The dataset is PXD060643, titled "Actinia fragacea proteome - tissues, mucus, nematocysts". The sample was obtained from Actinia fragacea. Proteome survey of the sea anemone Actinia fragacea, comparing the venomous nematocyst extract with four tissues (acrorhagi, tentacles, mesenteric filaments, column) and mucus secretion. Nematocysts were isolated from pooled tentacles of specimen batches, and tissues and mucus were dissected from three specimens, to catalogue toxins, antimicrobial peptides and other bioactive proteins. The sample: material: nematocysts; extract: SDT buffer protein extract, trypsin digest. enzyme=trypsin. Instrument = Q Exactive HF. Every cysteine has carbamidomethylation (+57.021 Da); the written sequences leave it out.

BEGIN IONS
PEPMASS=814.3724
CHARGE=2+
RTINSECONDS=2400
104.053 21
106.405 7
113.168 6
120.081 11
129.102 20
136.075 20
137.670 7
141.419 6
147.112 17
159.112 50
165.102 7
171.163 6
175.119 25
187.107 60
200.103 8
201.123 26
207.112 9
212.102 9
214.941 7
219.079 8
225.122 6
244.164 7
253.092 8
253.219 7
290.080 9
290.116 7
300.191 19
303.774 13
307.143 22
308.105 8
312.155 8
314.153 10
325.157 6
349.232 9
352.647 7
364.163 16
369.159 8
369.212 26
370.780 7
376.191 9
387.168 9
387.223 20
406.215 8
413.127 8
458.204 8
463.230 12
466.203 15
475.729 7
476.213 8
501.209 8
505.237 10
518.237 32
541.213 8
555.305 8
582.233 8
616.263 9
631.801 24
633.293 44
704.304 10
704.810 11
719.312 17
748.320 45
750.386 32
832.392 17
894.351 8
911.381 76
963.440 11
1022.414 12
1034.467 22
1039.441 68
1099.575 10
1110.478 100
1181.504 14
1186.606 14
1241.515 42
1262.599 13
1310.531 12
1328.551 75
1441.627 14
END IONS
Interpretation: SVISMAQYDQENSR
Confidence in the match: 0.99
Runners-up: nothing close
Mods: none | Molecular formula: C66H106N20O26S | Calculated mass: 1626.7308 Da | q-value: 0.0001 | Order not shown by the fragments: S1-V2, N12-S13
Fragment assignments:
immonium M: 104.053
immonium Y: 136.075
a2: 159.112
y1: 175.119
b2: 187.107
AQ internal: 200.103
IS internal: 201.123
SM internal: 219.079
SMA internal: 290.116
b3: 300.191
b4-H2O: 369.212
y3: 376.191
b4: 387.223
y4: 505.237
y5-NH3: 616.263
y5: 633.293
y6: 748.320
y7-NH3: 894.351
y7: 911.381
y8-NH3: 1022.414
y8: 1039.441
y9: 1110.478
y10: 1241.515
y11-H2O: 1310.531
y11: 1328.551
y12: 1441.627